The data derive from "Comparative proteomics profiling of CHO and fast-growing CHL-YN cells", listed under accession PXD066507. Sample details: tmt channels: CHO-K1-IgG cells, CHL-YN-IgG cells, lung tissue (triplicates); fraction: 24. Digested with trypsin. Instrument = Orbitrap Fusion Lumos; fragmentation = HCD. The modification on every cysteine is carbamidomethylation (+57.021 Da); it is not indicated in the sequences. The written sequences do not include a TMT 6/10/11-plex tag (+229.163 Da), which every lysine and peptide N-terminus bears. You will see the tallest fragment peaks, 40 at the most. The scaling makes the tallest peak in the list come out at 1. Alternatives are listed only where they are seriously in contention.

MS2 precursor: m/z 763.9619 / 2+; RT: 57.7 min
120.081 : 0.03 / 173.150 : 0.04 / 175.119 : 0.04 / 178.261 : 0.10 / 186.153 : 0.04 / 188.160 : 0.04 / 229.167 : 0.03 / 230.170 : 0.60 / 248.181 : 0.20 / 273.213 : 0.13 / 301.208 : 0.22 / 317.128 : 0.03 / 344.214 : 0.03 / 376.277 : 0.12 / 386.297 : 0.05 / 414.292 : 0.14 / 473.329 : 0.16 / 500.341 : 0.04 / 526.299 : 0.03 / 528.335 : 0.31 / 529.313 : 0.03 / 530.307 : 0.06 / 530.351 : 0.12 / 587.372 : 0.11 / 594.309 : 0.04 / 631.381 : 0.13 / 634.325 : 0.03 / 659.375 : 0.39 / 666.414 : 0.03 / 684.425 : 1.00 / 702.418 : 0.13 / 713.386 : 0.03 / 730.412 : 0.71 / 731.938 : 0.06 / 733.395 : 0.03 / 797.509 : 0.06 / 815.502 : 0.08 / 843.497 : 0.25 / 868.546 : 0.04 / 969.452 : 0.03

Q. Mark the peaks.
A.
ion	m/z
y1	376.28
y2	473.33
y3	530.35
y4	587.37
y5	684.43
y6	797.51
y7	868.55
b1	301.21
b2	414.29
b3	528.34
b4	659.38
b5	730.41
b6	843.50
b5-NH3	713.39
a1	273.21
a2	386.30
a3	500.34
a4	631.38
a5	702.42
a6	815.50
internal-NMA	317.13
intact tag	230.17

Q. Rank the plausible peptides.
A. ALNMAIPGGPK
Confidence: 0.99

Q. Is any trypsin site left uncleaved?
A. No, none.

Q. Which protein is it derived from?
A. Pre-mRNA-processing-splicing factor 8 (Prpf8, A0A9J7GDA7), residues 268 to 278 (shared; other genes: 2).

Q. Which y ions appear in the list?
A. y1, y2, y3, y4, y5, y6 and y7.

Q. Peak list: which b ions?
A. b1, b2, b3, b4, b5 and b6.